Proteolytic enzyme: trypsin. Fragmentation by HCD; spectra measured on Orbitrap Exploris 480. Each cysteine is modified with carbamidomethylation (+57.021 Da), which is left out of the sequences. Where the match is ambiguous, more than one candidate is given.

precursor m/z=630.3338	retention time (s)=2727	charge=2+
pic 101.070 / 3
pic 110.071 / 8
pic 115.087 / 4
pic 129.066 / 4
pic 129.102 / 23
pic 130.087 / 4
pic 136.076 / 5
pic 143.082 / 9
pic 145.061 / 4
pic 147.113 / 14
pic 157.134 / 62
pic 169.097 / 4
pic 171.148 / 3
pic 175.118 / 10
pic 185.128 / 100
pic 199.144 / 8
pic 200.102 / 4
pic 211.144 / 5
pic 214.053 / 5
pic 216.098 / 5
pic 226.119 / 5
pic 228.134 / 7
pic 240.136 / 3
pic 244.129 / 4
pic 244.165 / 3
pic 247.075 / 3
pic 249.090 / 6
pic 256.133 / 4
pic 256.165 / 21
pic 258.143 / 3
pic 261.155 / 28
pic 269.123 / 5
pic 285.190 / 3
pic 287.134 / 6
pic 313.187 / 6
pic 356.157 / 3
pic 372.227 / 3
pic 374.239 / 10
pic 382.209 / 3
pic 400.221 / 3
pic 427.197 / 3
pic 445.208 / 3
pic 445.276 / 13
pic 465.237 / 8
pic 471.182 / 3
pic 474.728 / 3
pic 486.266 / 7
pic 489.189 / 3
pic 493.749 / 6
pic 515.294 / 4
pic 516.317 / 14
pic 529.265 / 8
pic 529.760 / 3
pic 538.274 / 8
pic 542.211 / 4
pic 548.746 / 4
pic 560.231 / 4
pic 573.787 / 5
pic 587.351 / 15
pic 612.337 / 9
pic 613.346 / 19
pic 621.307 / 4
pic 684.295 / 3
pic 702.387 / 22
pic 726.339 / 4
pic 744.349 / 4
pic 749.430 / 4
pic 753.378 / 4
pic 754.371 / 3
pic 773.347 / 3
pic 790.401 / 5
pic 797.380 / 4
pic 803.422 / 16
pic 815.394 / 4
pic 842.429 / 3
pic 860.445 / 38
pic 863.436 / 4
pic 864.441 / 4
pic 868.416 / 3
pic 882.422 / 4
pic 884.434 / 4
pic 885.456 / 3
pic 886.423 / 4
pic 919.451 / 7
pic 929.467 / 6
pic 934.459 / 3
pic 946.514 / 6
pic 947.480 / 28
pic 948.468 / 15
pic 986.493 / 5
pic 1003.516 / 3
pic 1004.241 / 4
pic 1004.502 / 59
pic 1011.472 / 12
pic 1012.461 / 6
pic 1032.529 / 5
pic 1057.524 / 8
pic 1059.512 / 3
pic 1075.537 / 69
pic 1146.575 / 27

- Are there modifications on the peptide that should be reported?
  No reportable modification.

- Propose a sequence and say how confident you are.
  IAAGSGTDAAAINK (99%)

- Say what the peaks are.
  101.070 -> AG-CO internal | 115.087 -> AA-CO internal | 129.066 -> AG internal | 129.102 -> y1-H2O | 130.087 -> y1-NH3 | 143.082 -> AA internal | 145.061 -> GS internal | 147.113 -> y1 | 157.134 -> a2 | 185.128 -> b2 | 200.102 -> AAG internal | 216.098 -> AGS internal | 228.134 -> IN internal | 244.129 -> y2-NH3 | 256.165 -> b3 | 261.155 -> y2 | 285.190 -> a4 | 287.134 -> AAGS internal | 313.187 -> b4 | 372.227 -> a5 | 374.239 -> y3 | 382.209 -> b5-H2O | 400.221 -> b5 | 445.276 -> y4 | 465.237 -> y10-H2O²⁺ | 493.749 -> y11-H2O²⁺ | 516.317 -> y5 | 529.265 -> y12-H2O²⁺ | 529.760 -> y12-NH3²⁺ | 538.274 -> y12²⁺ | 573.787 -> y13²⁺ | 587.351 -> y6 | 702.387 -> y7 | 726.339 -> b9-H2O | 744.349 -> b9 | 797.380 -> b10-H2O | 803.422 -> y8 | 815.394 -> b10 | 842.429 -> y9-H2O | 860.445 -> y9 | 868.416 -> b11-H2O | 886.423 -> b11 | 929.467 -> y10-H2O | 947.480 -> y10 | 986.493 -> y11-H2O | 1004.502 -> y11 | 1057.524 -> y12-H2O | 1075.537 -> y12 | 1146.575 -> y13

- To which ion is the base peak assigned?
  The peak at m/z 185.128 is b2: the first 2 residues (IA), charge 1+.

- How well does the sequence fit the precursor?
  +1.0 ppm, based on a calculated m/z of 630.3331.

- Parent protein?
  Signal recognition particle protein (ffh, Q1MAK7, Rhizobium johnstonii), residues 402 to 415 (not unique: other genes encoding it, 1).

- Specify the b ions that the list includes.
  b2, b3, b4, b5, b9, b10 and b11.